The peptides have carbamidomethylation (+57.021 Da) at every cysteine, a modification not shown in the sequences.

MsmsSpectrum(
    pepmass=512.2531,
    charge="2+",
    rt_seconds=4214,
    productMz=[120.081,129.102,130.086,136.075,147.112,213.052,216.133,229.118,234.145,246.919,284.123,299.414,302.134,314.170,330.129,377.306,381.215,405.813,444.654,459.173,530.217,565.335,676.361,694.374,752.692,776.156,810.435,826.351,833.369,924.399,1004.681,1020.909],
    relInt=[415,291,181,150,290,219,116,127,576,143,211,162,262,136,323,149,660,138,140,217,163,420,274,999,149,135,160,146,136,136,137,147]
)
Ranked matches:
  (fo)-SDVEAIFSK (0.90)
PTMs: formylation on the N-terminus
Formula: C45H70N10O17
Theoretical neutral mass: 1022.4920 Da
Precursor mass error: -0.4 ppm
Bond coverage: 6 of 8
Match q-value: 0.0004
Source protein: Heterogeneous nuclear ribonucleoproteins C1/C2 (Hnrnpc, Q9Z204)
Position in protein: 31-39
Taxon: Mus musculus
Residues whose order the peaks leave open: S1-V3
Fragment matches: imm(F) 120.081; y1-H2O 129.102; y1-NH3 130.086; y1 147.112; b2-H2O 213.052; y2-H2O 216.133; int. VE 229.118; y2 234.145; a3 302.134; int. EAI 314.170; b3 330.129; y3 381.215; b4 459.173; b5 530.217; y5 565.335; y6-H2O 676.361; y6 694.374

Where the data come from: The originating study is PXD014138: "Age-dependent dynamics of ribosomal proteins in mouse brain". Sample: Mus musculus. Conditions of this sample: strain: CD-1 IGS. Enzymatic digestion was performed using trypsin. Mass spectrometer used: Orbitrap Fusion.